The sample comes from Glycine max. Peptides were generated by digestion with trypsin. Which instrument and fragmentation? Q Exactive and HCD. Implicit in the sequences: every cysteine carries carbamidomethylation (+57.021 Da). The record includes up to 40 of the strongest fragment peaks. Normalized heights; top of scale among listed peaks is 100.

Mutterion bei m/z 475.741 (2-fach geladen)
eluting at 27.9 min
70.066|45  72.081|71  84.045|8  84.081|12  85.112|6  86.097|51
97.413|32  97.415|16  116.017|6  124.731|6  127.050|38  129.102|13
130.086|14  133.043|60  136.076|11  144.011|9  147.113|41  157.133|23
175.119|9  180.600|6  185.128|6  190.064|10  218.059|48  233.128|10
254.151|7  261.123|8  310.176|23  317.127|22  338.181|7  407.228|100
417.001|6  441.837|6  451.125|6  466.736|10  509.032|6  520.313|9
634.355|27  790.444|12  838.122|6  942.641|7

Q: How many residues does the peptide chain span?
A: 8 residues long.

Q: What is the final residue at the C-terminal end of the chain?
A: That is lysine (K).

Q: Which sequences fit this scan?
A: CGVNIPYK
Estimated confidence: 99%

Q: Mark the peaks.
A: imm P 70.066, imm V 72.081, imm K-NH3 84.081, imm L/I 86.097, y1-H2O 129.102, y1-NH3 130.086, a1 133.043, imm Y 136.076, y1 147.113, a2 190.064, b2 218.059, internal PY-CO 233.128, internal PY 261.123, y2 310.176, b3 317.127, y3 407.228, p-H2O++ 466.736, y4 520.313, y5 634.355, y7 790.444

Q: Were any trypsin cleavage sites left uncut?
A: Missed sites: 0.

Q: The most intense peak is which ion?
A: m/z 407.228 is identified as y3, representing the last 3 residues (PYK), charge 1+.

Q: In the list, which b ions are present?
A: b2 and b3.

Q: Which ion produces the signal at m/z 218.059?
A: m/z 218.059 is labelled b2, which refers to the first 2 residues (CG), charge 1+.